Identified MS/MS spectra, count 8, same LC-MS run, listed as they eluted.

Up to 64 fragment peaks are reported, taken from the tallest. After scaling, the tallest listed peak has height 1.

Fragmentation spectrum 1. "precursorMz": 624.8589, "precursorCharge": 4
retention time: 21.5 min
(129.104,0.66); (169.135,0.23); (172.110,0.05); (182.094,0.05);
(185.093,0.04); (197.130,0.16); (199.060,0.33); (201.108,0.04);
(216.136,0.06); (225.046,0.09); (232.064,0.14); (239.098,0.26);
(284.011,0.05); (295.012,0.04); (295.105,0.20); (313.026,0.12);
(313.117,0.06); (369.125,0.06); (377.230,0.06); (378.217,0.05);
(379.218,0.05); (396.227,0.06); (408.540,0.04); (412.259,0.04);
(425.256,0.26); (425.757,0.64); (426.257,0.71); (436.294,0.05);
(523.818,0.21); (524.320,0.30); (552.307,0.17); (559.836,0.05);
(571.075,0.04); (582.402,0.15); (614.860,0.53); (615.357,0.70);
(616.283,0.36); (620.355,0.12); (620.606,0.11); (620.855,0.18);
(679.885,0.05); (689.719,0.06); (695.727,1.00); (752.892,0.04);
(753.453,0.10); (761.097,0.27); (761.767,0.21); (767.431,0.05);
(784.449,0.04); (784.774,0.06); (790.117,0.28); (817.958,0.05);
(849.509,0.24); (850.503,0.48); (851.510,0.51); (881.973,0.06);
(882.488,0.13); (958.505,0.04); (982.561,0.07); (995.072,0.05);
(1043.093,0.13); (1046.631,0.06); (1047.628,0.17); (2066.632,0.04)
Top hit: KSPVPPKGATAGASHKGDEVPPIKK (fairly high)
Ion assignments:
y5: 582.402
y9: 982.561
y15++: 767.431
y16++: 817.958
y18++: 881.973
y21++: 1043.093
y21+++: 695.727
y23+++: 761.097
y23++++: 571.075
y24+++: 790.117
b2: 216.136
b4: 412.259
y1-H2O: 129.104
y11-H2O++: 615.357
precursor-H2O++++: 620.355
precursor-NH3++++: 620.606
internal PPIK: 436.294
precursor-NH3++++ iso1: 620.855

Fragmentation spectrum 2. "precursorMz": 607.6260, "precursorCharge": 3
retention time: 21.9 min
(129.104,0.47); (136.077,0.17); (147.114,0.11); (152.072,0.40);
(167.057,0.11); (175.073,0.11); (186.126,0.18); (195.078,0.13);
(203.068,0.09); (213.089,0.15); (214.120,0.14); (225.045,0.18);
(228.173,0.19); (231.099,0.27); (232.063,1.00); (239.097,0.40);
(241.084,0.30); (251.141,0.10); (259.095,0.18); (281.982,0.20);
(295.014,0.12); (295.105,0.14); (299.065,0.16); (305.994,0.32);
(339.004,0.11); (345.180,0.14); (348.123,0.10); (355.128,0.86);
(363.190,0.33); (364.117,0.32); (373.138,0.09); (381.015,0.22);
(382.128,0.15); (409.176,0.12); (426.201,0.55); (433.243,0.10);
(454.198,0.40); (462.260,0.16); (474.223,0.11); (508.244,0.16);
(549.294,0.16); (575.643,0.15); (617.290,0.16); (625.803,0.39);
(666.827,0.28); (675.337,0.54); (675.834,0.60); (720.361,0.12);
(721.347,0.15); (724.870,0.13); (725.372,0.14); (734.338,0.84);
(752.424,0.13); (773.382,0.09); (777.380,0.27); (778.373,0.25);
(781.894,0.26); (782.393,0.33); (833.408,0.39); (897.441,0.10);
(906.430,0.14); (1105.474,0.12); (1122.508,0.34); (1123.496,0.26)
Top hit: EENVVKSEEGNGSVSEK (high)
Ion assignments:
y1: 147.114
y3: 363.190
y4: 462.260
y5: 549.294
y7: 720.361
y8: 777.380
y9: 906.430
y11: 1122.508
y12++: 625.803
y13++: 675.337
y14++: 724.870
y15++: 781.894
b2: 259.095
b3: 373.138
y1-H2O: 129.104
y3-H2O: 345.180
y11-NH3: 1105.474
y12-NH3++: 617.290
y13-NH3++: 666.827
y15-NH3++: 773.382
b2-H2O: 241.084
b3-H2O: 355.128
b4-H2O: 454.198
b8-H2O: 897.441
a2: 231.099
internal KSEE: 474.223
y13++ iso1: 675.834
y14++ iso1: 725.372
y15++ iso1: 782.393

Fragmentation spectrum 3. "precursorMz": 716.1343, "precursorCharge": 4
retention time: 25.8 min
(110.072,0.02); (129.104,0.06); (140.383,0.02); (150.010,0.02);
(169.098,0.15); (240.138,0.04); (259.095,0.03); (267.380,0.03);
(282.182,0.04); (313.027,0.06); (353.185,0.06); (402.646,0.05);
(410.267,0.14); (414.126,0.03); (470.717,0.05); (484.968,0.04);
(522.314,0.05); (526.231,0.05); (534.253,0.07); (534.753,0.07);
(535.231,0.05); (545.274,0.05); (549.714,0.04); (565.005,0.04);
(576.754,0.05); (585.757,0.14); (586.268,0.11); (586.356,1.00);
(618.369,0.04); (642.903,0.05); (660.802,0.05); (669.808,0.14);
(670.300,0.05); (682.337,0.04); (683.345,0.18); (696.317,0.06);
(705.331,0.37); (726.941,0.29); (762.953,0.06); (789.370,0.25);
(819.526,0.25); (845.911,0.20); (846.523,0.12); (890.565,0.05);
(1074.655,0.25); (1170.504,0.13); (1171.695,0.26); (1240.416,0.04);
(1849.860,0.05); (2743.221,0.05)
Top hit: KENTENHSETPAAPALPPSAPPKPRPK (fairly high)
Ion assignments:
y7: 819.526
y7++: 410.267
y8: 890.565
y10: 1074.655
y11: 1171.695
y11++: 586.356
y12++: 642.903
y14++: 726.941
y14+++: 484.968
y17++: 846.523
b8++: 470.717
b9++: 535.231
b10: 1170.504
b10++: 585.757
b12++: 669.808
b13++: 705.331
b15++: 789.370
b16++: 845.911
y1-H2O: 129.104
b2-H2O: 240.138
b9-H2O++: 526.231
b10-H2O++: 576.754
b12-H2O++: 660.802
b13-H2O++: 696.317
internal PA: 169.098
internal PAL: 282.182
internal PPSA: 353.185
immonium H: 110.072

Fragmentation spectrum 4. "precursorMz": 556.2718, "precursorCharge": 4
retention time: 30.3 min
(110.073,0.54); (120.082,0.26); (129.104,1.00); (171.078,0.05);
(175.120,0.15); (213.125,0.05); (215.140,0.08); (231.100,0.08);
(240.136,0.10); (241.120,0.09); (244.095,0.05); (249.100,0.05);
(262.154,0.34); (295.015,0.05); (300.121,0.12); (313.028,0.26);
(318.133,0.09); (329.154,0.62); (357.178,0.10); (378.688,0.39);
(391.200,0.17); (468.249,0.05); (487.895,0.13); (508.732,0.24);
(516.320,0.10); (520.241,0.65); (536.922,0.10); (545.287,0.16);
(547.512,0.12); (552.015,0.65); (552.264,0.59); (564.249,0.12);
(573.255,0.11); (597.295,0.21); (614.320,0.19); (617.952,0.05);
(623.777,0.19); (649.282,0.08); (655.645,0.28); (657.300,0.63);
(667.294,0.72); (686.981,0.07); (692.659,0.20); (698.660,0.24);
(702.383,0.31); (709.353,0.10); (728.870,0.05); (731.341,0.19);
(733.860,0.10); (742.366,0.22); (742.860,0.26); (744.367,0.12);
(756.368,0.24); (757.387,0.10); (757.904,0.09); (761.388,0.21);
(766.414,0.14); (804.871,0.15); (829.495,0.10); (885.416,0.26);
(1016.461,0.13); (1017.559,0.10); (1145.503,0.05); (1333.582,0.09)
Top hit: KELNEFKSTEMEVHEESR (fairly high)
Ion assignments:
y1: 175.120
y2: 262.154
y3: 391.200
y4: 520.241
y5: 657.300
y5++: 329.154
y6: 756.368
y6++: 378.688
y7: 885.416
y8: 1016.461
y8++: 508.732
y9: 1145.503
y9++: 573.255
y10++: 623.777
y11: 1333.582
y11++: 667.294
y12++: 731.341
y12+++: 487.895
y13++: 804.871
y13+++: 536.922
y15+++: 617.952
y16+++: 655.645
y17+++: 698.660
b5: 614.320
b6: 761.388
b12++: 733.860
y9-H2O++: 564.249
b2-H2O: 240.136
b2-NH3: 241.120
b4-NH3: 468.249
b5-NH3: 597.295
b6-NH3: 744.367
precursor-NH3++++: 552.015
internal TE: 231.100
internal NE: 244.095
internal STE-H2O: 300.121
internal STE: 318.133
internal ELN: 357.178
immonium H: 110.073
immonium F: 120.082
precursor-NH3++++ iso1: 552.264

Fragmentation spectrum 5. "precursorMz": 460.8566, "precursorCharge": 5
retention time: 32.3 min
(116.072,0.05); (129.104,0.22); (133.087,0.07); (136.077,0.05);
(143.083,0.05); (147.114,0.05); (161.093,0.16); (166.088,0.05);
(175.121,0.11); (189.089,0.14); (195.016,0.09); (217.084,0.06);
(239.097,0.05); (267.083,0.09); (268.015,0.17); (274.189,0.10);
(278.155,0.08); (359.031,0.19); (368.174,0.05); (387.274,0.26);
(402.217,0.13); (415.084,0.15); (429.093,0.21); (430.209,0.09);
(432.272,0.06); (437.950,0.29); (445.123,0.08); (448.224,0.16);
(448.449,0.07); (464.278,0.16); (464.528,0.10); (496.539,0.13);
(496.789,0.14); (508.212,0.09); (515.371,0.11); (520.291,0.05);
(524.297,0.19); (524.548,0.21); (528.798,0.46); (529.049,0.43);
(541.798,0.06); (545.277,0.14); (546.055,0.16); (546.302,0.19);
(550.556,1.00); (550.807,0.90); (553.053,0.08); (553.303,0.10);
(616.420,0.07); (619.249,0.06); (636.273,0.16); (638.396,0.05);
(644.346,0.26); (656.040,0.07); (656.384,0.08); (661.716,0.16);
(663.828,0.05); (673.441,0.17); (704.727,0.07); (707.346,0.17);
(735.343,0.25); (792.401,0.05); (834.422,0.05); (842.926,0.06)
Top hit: TSEEERQEIRQQIGTKLVR (high)
Ion assignments:
y1: 175.121
y2: 274.189
y3: 387.274
y4: 515.371
y5: 616.420
y6: 673.441
y11+++: 437.950
y16+++: 661.716
y17+++: 704.727
b2: 189.089
b14++: 842.926
a2: 161.093

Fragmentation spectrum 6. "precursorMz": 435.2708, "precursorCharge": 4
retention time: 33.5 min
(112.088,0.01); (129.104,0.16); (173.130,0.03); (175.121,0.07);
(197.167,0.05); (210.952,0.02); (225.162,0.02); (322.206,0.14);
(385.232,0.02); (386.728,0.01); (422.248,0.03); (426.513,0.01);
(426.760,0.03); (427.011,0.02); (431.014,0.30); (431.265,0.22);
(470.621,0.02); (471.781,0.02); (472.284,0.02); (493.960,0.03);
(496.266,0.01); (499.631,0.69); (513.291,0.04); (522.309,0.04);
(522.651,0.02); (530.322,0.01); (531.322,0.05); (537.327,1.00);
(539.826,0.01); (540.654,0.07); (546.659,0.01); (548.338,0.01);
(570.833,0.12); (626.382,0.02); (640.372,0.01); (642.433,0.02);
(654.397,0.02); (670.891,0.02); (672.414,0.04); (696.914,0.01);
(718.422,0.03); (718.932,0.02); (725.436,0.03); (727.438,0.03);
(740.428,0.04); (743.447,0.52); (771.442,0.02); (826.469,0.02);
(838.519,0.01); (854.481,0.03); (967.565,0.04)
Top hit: KLSLRPTVAELQARR (high)
Ion assignments:
y1: 175.121
y4: 530.322
y5++: 322.206
y6++: 386.728
y7++: 422.248
y8++: 471.781
y9++: 522.309
y10++: 570.833
y12+++: 470.621
y13+++: 499.631
y14+++: 537.327
b10++: 548.338
y3-NH3: 385.232
y4-NH3: 513.291
y5-NH3: 626.382
y7-NH3: 826.469
y11-NH3++: 640.372
y12-NH3++: 696.914
y13-NH3++: 740.428
b2-NH3: 225.162
b10-NH3++: 539.826
precursor-NH3++++: 431.014
immonium R-NH3: 112.088
precursor-NH3++++ iso1: 431.265

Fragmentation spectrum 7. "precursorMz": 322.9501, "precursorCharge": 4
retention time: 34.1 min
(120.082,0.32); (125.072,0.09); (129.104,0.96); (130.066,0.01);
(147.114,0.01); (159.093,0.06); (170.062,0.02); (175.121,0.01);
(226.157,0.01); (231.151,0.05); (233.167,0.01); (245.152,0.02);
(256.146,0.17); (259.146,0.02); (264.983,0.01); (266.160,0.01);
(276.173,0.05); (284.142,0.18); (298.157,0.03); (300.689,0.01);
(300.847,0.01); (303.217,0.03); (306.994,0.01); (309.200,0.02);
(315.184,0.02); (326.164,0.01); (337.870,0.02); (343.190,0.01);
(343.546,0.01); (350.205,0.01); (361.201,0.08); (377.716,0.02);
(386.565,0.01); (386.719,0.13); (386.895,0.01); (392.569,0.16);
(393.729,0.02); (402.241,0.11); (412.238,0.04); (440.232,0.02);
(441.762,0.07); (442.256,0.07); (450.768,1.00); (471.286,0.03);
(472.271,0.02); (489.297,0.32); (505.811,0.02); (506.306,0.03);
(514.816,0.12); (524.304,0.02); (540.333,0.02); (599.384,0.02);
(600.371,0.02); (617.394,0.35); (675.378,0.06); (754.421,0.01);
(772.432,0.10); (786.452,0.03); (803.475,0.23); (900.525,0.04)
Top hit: IFKPWKWRK (high)
Ion assignments:
y1: 147.114
y2: 303.217
y3: 489.297
y3++: 245.152
y4: 617.394
y4++: 309.200
y5: 803.475
y5++: 402.241
y6: 900.525
y6++: 450.768
y6+++: 300.847
y7++: 514.816
y7+++: 343.546
y8+++: 392.569
y1-H2O: 129.104
y3-H2O: 471.286
y3-NH3: 472.271
y4-H2O: 599.384
y4-NH3: 600.371
y4-NH3++: 300.689
y5-NH3: 786.452
y5-NH3++: 393.729
y6-NH3++: 442.256
y7-NH3++: 506.306
a2: 233.167
internal KP: 226.157
internal PW-CO: 256.146
internal FK: 276.173
internal PW: 284.142
internal WK: 315.184
internal WR: 343.190
internal KPW: 412.238
internal KPWK: 540.333
internal PWKWR: 754.421
immonium F: 120.082
immonium W: 159.093

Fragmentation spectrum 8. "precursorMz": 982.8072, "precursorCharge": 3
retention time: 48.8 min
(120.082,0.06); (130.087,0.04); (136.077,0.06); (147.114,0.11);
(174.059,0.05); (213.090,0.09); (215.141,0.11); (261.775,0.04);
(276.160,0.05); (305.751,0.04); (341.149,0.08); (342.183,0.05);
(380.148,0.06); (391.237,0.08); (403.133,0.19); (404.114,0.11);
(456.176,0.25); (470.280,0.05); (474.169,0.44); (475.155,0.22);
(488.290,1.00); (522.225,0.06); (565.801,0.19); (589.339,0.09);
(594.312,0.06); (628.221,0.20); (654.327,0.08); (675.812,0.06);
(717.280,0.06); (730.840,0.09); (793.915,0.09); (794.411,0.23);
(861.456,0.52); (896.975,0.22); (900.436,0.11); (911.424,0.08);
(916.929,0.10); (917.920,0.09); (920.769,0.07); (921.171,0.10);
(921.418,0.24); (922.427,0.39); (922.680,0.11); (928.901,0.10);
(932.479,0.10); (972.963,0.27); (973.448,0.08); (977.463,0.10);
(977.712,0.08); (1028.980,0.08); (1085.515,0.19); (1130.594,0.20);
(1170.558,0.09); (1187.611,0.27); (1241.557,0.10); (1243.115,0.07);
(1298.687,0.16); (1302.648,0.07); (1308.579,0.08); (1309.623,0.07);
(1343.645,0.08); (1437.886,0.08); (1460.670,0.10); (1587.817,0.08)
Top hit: (ac)-MDNAVDGLDKASIANSDGPTAGSQTPPFK (fairly high)
Ion assignments:
y1: 147.114
y3: 391.237
y4: 488.290
y5: 589.339
y8: 861.456
y11: 1130.594
y11++: 565.801
y12: 1187.611
y12++: 594.312
y13: 1302.648
b1: 174.059
b3: 403.133
b4: 474.169
y1-NH3: 130.087
y4-H2O: 470.280
b12-H2O: 1241.557
internal PPF: 342.183
immonium F: 120.082

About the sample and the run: The sample analysed here came from Homo sapiens. Peptides were produced with trypsin as the protease. Note that fragmentation was by HCD.